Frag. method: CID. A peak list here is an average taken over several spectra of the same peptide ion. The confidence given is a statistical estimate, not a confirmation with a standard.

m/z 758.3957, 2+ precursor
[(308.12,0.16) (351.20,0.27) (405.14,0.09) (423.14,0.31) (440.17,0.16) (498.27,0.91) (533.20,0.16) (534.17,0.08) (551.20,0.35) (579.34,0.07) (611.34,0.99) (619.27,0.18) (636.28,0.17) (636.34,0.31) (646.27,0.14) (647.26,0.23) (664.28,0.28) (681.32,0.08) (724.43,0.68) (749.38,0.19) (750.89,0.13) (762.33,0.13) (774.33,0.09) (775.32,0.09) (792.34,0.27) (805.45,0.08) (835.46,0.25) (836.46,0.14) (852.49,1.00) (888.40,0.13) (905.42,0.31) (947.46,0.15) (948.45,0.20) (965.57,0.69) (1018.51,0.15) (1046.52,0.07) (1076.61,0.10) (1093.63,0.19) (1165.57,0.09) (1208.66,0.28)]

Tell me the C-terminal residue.
Lysine, K.

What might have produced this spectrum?
SGYDQLQILFFGK
Confidence in the match: 99%

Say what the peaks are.
351.20  y3 +FGK
498.27  y4 +F
611.34  y5 +L
724.43  y6 +I
852.49  y7 +Q
965.57  y8 +L
1093.63  y9 +Q
1208.66  y10 +D
308.12  b3 +SGY
423.14  b4 +D
551.20  b5 +Q
664.28  b6 +L
792.34  b7 +Q
905.42  b8 +I
1018.51  b9 +L
1165.57  b10 +F
835.46  y7-NH3
1076.61  y9-NH3
405.14  b4-H2O
533.20  b5-H2O
534.17  b5-NH3
646.27  b6-H2O
647.26  b6-NH3
774.33  b7-H2O
775.32  b7-NH3
888.40  b8-NH3
636.28  a6
749.38  prec-H2O^2
836.46  y7-NH3+i

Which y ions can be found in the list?
y3, y4, y5, y6, y7, y8, y9 and y10.

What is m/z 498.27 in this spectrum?
What appears at m/z 498.27 is y4, namely the last 4 residues (FFGK), charge 1+.